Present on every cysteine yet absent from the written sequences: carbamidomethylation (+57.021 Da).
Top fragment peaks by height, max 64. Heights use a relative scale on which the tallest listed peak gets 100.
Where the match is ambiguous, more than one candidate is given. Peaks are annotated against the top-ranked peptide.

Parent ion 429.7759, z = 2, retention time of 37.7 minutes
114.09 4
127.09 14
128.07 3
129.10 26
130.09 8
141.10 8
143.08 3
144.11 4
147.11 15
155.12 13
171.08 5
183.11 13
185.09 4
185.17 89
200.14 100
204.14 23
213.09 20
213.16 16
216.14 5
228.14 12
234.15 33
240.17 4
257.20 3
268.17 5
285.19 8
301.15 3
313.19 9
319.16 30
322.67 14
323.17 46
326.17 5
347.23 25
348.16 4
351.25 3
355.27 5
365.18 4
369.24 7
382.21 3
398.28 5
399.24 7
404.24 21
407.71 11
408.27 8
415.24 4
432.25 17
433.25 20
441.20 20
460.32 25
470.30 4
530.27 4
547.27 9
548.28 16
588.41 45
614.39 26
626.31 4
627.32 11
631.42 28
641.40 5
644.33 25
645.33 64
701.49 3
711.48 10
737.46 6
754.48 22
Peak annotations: 147.11 y1 +K, 234.15 y2 +S, 347.23 y3 +I, 460.32 y4 +I, 631.42 y5 +K(carb), 228.14 b2 +NI, 399.24 b3 +K(carb), 129.10 y1-H2O, 130.09 y1-NH3, 216.14 y2-H2O, 614.39 y5-NH3, 382.21 b3-NH3, 200.14 a2, 398.28 internal-IK(carb)I
Ranked matches:
  NIK(carb)IISK (high, 85%)
Precursor error: +4.4 ppm
Share of listed intensity explained: 31%
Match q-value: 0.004
Measured neutral mass: 857.537 Da

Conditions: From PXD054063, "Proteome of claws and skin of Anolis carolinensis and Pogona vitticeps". The study covers Anolis carolinensis and Pogona vitticeps. Sample details: material: back skin. The digestion used trypsin. Acquisition details: instrument Orbitrap Exploris 480, fragmentation HCD.